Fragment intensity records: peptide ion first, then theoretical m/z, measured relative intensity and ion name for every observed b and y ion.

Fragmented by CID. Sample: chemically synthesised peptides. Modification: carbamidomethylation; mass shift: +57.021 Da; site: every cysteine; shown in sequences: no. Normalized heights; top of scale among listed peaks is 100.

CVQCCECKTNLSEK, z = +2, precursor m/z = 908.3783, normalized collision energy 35
(260.106, 2%) "b2"|(276.155, 3%) "y2"|(363.187, 33%) "y3"|(388.165, 26%) "b3"|(476.271, 14%) "y4"|(548.196, 5%) "b4"|(563.201, 1%) "b8(2+)"|(590.314, 30%) "y5"|(634.784, 2%) "y10(2+)"|(670.746, 4%) "b10(2+)"
(691.362, 62%) "y6"|(708.226, 8%) "b5"|(714.799, 21%) "y11(2+)"|(727.288, 14%) "b11(2+)"|(770.804, 100%) "b12(2+)"|(778.829, 37%) "y12(2+)"|(819.457, 35%) "y7"|(828.363, 10%) "y13(2+)"|(835.326, 13%) "b13(2+)"|(837.269, 19%) "b6"
(979.488, 52%) "y8"|(997.299, 13%) "b7"|(1108.530, 33%) "y9"|(1125.394, 7%) "b8"|(1226.442, 11%) "b9"|(1268.561, 42%) "y10"|(1340.485, 14%) "b10"|(1428.592, 41%) "y11"|(1453.569, 35%) "b11"|(1540.601, 22%) "b12"
(1556.650, 16%) "y12"|(1669.644, 4%) "b13"

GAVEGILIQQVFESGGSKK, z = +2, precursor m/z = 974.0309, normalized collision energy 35
(275.208, 1%) "y2"|(357.177, 2%) "b4"|(362.240, 1%) "y3"|(414.198, 4%) "b5"|(419.261, 2%) "y4"|(476.283, 8%) "y5"|(527.282, 14%) "b6"|(563.315, 19%) "y6"|(640.366, 24%) "b7"|(654.351, 8%) "y12(2+)"
(692.357, 17%) "y7"|(710.893, 15%) "y13(2+)"|(753.451, 20%) "b8"|(767.435, 10%) "y14(2+)"|(795.946, 36%) "y15(2+)"|(839.426, 44%) "y8"|(860.467, 26%) "y16(2+)"|(881.509, 14%) "b9"|(900.978, 7%) "b18(2+)"|(910.002, 31%) "y17(2+)"
(938.494, 41%) "y9"|(945.520, 19%) "y18(2+)"|(1009.568, 7%) "b10"|(1066.553, 45%) "y10"|(1108.636, 17%) "b11"|(1194.611, 100%) "y11"|(1255.704, 9%) "b12"|(1307.695, 90%) "y12"|(1384.747, 12%) "b13"|(1420.779, 82%) "y13"
(1471.779, 4%) "b14"|(1528.801, 2%) "b15"|(1533.864, 6%) "y14"|(1585.822, 2%) "b16"|(1590.885, 13%) "y15"|(1672.854, 2%) "b17"|(1719.928, 4%) "y16"|(1800.949, 6%) "b18"|(1818.996, 1%) "y17"

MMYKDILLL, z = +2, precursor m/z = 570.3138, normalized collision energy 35
(245.186, 15%) "y2"|(263.088, 9%) "b2"|(358.270, 3%) "y3"|(391.682, 1%) "b6(2+)"|(426.152, 3%) "b3"|(439.273, 3%) "y7(2+)"|(448.224, 12%) "b7(2+)"|(471.354, 1%) "y4"|(504.766, 100%) "b8(2+)"|(504.794, 100%) "y8(2+)"
(554.247, 2%) "b4"|(586.381, 2%) "y5"|(669.273, 1%) "b5"|(714.476, 4%) "y6"|(782.358, 7%) "b6"|(877.539, 33%) "y7"|(895.442, 51%) "b7"|(1008.526, 31%) "b8"|(1008.580, 31%) "y8"

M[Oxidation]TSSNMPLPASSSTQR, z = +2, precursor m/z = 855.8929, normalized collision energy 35
(249.090, 1%) "b2"|(303.178, 1%) "y2"|(336.122, 1%) "b3"|(404.225, 2%) "y3"|(417.209, 1%) "y8(2+)"|(423.154, 2%) "b4"|(491.257, 4%) "y4"|(522.278, 1%) "y10(2+)"|(537.197, 4%) "b5"|(578.289, 9%) "y5"
(665.321, 18%) "y6"|(668.238, 28%) "b6"|(688.335, 2%) "y13(2+)"|(731.851, 5%) "y14(2+)"|(736.358, 4%) "y7"|(765.291, 3%) "b7"|(782.375, 2%) "y15(2+)"|(833.411, 100%) "y8"|(878.375, 19%) "b8"|(946.495, 5%) "y9"
(975.427, 1%) "b9"|(1043.548, 99%) "y10"|(1046.464, 10%) "b10"|(1133.497, 3%) "b11"|(1174.589, 12%) "y11"|(1220.529, 2%) "b12"|(1288.631, 5%) "y12"|(1307.561, 1%) "b13"|(1375.663, 5%) "y13"|(1408.608, 1%) "b14"
(1462.695, 4%) "y14"|(1536.667, 4%) "b15"|(1563.743, 1%) "y15"

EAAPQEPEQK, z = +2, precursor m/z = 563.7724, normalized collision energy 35
(201.087, 1%) "b2"|(272.124, 5%) "b3"|(275.171, 2%) "y2"|(369.177, 1%) "b4"|(379.688, 1%) "y6(2+)"|(404.214, 1%) "y3"|(428.214, 100%) "y7(2+)"|(463.733, 34%) "y8(2+)"|(497.235, 1%) "b5"|(499.251, 1%) "y9(2+)"
(501.267, 43%) "y4"|(626.278, 5%) "b6"|(630.309, 13%) "y5"|(723.331, 1%) "b7"|(758.368, 3%) "y6"|(852.373, 1%) "b8"|(855.421, 29%) "y7"|(926.458, 4%) "y8"|(980.432, 2%) "b9"|(997.495, 1%) "y9"

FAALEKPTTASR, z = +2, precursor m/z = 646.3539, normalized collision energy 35
(219.113, 10%) "b2"|(262.151, 1%) "y2"|(290.150, 19%) "b3"|(333.188, 1%) "y3"|(380.719, 3%) "y7(2+)"|(403.234, 6%) "b4"|(434.236, 1%) "y4"|(445.241, 2%) "y8(2+)"|(480.263, 1%) "b9(2+)"|(501.783, 14%) "y9(2+)"
(515.782, 1%) "b10(2+)"|(532.277, 13%) "b5"|(535.283, 3%) "y5"|(537.301, 43%) "y10(2+)"|(559.298, 1%) "b11(2+)"|(572.820, 8%) "y11(2+)"|(632.336, 100%) "y6"|(660.372, 2%) "b6"|(757.424, 1%) "b7"|(760.431, 49%) "y7"
(858.472, 1%) "b8"|(889.474, 43%) "y8"|(959.520, 1%) "b9"|(1002.558, 10%) "y9"|(1030.557, 1%) "b10"|(1073.595, 6%) "y10"|(1117.589, 3%) "b11"|(1144.632, 1%) "y11"

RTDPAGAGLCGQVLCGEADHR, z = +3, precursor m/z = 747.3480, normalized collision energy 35
(214.106, 1%) "y3(2+)"|(249.625, 1%) "y4(2+)"|(258.156, 2%) "b2"|(271.140, 1%) "b5(2+)"|(299.651, 2%) "b6(2+)"|(312.178, 37%) "y2"|(314.146, 1%) "y5(2+)"|(335.169, 1%) "b7(2+)"|(342.657, 2%) "y6(2+)"|(363.680, 3%) "b8(2+)"
(373.183, 43%) "b3"|(420.222, 6%) "b9(2+)"|(422.672, 16%) "y7(2+)"|(427.205, 6%) "y3"|(470.236, 3%) "b4"|(479.214, 15%) "y8(2+)"|(498.242, 14%) "y4"|(500.237, 11%) "b10(2+)"|(528.748, 13%) "y9(2+)"|(541.273, 12%) "b5"
(592.777, 19%) "y10(2+)"|(598.294, 9%) "b6"|(621.288, 11%) "y11(2+)"|(627.284, 11%) "y5"|(642.312, 51%) "b13(2+)"|(669.331, 20%) "b7"|(684.306, 48%) "y6"|(698.854, 22%) "b14(2+)"|(701.304, 14%) "y12(2+)"|(726.353, 31%) "b8"
(757.846, 2%) "y13(2+)"|(778.869, 8%) "b15(2+)"|(786.356, 11%) "y14(2+)"|(807.380, 2%) "b16(2+)"|(821.875, 3%) "y15(2+)"|(839.437, 35%) "b9"|(844.337, 62%) "y7"|(850.386, 8%) "y16(2+)"|(871.901, 10%) "b17(2+)"|(885.904, 1%) "y17(2+)"
(907.420, 5%) "b18(2+)"|(934.431, 100%) "y18(2+)"|(957.421, 69%) "y8"|(991.944, 4%) "y19(2+)"|(999.468, 25%) "b10"|(1042.468, 5%) "y20(2+)"|(1056.489, 24%) "y9"|(1184.548, 21%) "y10"|(1241.569, 8%) "y11"|(1283.616, 14%) "b13"
(1396.700, 6%) "b14"|(1401.600, 3%) "y12"|(1556.731, 4%) "b15"|(1571.705, 1%) "y14"|(1613.752, 1%) "b16"|(1699.764, 1%) "y16"|(1742.795, 1%) "b17"|(1928.859, 1%) "b19"

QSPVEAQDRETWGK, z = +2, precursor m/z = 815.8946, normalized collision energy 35
(313.151, 2%) "b3"|(390.214, 12%) "y3"|(446.220, 8%) "y7(2+)"|(491.261, 15%) "y4"|(506.246, 1%) "b9(2+)"|(510.249, 7%) "y8(2+)"|(541.262, 11%) "b5"|(545.767, 13%) "y9(2+)"|(612.299, 13%) "b6"|(620.304, 12%) "y5"
(621.291, 3%) "b11(2+)"|(708.349, 100%) "y12(2+)"|(714.331, 9%) "b12(2+)"|(740.357, 35%) "b7"|(742.842, 43%) "b13(2+)"|(776.405, 76%) "y6"|(855.384, 19%) "b8"|(891.432, 10%) "y7"|(1011.485, 2%) "b9"|(1019.490, 16%) "y8"
(1090.528, 18%) "y9"|(1140.528, 5%) "b10"|(1219.570, 7%) "y10"|(1241.576, 3%) "b11"|(1415.691, 4%) "y12"|(1427.655, 9%) "b12"|(1484.676, 7%) "b13"|(1502.723, 4%) "y13"